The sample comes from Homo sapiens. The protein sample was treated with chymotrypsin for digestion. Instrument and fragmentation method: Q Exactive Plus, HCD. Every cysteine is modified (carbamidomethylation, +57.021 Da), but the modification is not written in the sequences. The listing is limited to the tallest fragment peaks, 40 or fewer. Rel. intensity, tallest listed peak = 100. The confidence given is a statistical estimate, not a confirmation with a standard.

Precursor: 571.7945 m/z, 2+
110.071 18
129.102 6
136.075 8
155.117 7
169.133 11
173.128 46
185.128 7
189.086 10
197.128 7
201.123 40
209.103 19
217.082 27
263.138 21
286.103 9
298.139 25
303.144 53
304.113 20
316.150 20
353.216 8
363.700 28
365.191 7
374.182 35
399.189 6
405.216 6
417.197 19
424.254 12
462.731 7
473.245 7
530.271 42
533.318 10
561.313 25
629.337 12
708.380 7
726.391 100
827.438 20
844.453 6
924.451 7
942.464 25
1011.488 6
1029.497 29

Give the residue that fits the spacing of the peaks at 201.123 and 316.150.
The difference is 115.027, which corresponds to aspartate (D), residue mass 115.027.

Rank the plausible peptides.
LSDTPVGVAHF (very high, 99%)

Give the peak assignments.
303.144 y2+; 374.182 y3+; 473.245 y4+; 530.271 y5+; 629.337 y6+; 726.391 y7+; 363.700 y7++; 827.438 y8+; 942.464 y9+; 1029.497 y10+; 201.123 b2+; 316.150 b3+; 417.197 b4+; 405.216 y8-H2O++; 924.451 y9-H2O+; 462.731 y9-H2O++; 1011.488 y10-H2O+; 298.139 b3-H2O+; 399.189 b4-H2O+; 173.128 a2+; 169.133 int(PV-CO); 189.086 int(DT-CO); 197.128 int(PV); 209.103 int(AH); 217.082 int(DT); 286.103 int(SDT-H2O); 304.113 int(SDT); 353.216 int(PVGV); 365.191 int(GVAH); 424.254 int(PVGVA); 561.313 int(PVGVAH); 110.071 immonium H

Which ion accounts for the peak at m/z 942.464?
The identity of the m/z 942.464 peak is y9+: the last 9 residues (DTPVGVAHF), charge 1+.